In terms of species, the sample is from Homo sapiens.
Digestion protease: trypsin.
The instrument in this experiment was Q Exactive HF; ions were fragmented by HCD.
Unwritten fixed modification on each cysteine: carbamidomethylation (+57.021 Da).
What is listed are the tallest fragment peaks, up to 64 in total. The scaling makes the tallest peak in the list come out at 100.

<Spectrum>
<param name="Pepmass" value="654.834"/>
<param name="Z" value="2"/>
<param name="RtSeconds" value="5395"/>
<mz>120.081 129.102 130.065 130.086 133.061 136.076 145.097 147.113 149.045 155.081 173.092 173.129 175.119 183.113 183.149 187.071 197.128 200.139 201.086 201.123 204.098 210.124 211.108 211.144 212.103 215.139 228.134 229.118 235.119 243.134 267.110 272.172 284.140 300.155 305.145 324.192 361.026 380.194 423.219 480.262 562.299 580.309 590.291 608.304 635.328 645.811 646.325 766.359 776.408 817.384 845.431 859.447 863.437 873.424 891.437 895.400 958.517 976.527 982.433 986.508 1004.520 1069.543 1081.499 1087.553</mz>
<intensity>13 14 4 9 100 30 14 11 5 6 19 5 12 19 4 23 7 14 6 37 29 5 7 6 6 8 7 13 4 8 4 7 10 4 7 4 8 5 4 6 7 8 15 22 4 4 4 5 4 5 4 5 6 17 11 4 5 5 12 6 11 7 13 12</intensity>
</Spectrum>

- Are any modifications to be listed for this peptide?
  No, none to report.

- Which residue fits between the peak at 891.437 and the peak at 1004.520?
  The interval measures 113.083 and matches leucine or isoleucine (L/I), residue mass 113.084.

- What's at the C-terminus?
  N, that is, asparagine.

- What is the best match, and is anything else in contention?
  EVLEHPWITAN
Probability: 99%
Could also be: -

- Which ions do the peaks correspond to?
  y1	133.061
y2	204.098
y3	305.145
b2	229.118
b5	608.304
b7	891.437
b8	1004.520
y2-NH3	187.071
b2-H2O	211.108
b3-H2O	324.192
b5-H2O	590.291
b7-H2O	873.424
b8-H2O	986.508
b9-H2O	1087.553
a2	201.123
a5	580.309
a7	863.437
a8	976.527
precursor-NH3++	646.325
int(TA-CO)	145.097
int(TA-H2O)	155.081
int(TA)	173.092
int(IT-H2O)	197.128
int(IT)	215.139
int(HP)	235.119
int(LE)	243.134
int(EH)	267.110
int(PW)	284.140
int(LEH)	380.194

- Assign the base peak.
  The m/z 133.061 peak is y1, meaning the last residue (N), charge 1+.